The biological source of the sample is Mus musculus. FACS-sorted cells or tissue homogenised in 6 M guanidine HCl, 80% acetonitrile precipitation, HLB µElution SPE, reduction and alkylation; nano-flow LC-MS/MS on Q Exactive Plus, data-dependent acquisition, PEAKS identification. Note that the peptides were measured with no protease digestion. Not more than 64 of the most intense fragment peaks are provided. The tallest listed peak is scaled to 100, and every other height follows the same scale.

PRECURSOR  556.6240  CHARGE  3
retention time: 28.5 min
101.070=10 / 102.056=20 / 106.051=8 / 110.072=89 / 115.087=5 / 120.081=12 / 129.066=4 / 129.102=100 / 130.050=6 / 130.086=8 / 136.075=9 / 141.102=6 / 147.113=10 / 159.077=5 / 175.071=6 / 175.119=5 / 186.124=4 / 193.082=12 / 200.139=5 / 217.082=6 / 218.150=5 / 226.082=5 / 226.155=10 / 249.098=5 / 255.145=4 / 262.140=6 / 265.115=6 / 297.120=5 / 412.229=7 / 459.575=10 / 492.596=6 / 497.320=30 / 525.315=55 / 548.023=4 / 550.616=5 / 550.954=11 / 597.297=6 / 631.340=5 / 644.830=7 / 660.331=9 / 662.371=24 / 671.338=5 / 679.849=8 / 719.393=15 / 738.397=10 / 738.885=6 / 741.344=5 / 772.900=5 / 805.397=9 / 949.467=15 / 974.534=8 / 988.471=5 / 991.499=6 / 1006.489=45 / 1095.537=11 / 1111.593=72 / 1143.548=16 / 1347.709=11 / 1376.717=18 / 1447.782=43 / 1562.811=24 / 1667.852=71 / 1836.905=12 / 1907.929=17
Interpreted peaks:
  106.051 y1
  193.082 y2
  949.467 y11
  1006.489 y12
  1143.548 y13
  412.229 b4
  525.315 b5
  662.371 b6
  719.393 b7
  1376.717 b15
  738.397 b16++
  1562.811 b17
  175.071 y2-H2O
  988.471 y12-H2O
  679.849 b15-H2O++
  772.900 b17-H2O++
  497.320 a5
  550.616 parent-H2O+++
  1667.852 parent
  110.072 Imm-H
Call: RAPSIHGGSGGRGVSVSS (confidence 0.90)
Mods: none
Theoretical neutral mass: 1666.8499 Da
Intensity explained: 47%
Bonds covered: 7 of 17
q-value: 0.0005
Neutral mass: 1666.850 Da
Residues whose order the peaks leave open: R1-S4, G8-S15